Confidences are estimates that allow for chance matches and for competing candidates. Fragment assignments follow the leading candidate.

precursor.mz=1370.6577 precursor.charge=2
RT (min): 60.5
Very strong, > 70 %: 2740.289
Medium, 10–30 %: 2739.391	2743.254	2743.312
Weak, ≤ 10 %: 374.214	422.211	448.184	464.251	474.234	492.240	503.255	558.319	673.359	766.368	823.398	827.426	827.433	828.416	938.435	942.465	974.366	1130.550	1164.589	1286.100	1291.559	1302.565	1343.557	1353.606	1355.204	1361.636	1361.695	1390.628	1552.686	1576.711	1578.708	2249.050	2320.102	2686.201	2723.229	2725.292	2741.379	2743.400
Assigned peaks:
ion	m/z
y3	374.21
a5	464.25
b5-H2O	474.23
b5	492.24
y4	503.26
b8	823.40
y7	828.42
b9	938.44
y8	942.47
y10	1130.55
b11	1164.59
precursor-H2O++	1361.64
y12	1390.63
y13	1576.71
y19	2249.05
y20	2320.10
precursor	2740.29
Best candidate: GLSYAPYADLIWMETSNPDLEQAR
How sure: 0.90
PTMs: none | Calculated mass: 2739.2850 Da | Precursor error: +5.8 ppm | Matched intensity: 61% | Backbone bonds with an ion: 11 of 23 | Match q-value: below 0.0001 | Order taken from the database: G1-Y4, P6-A8, M13-E14, T15-S16, P18-L20, Q22-R24

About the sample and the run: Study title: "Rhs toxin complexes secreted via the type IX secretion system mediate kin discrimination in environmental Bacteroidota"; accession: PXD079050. The sample comes from Chryseobacterium nematophagum. Protein digestion was performed with trypsin. Measured on timsTOF HT.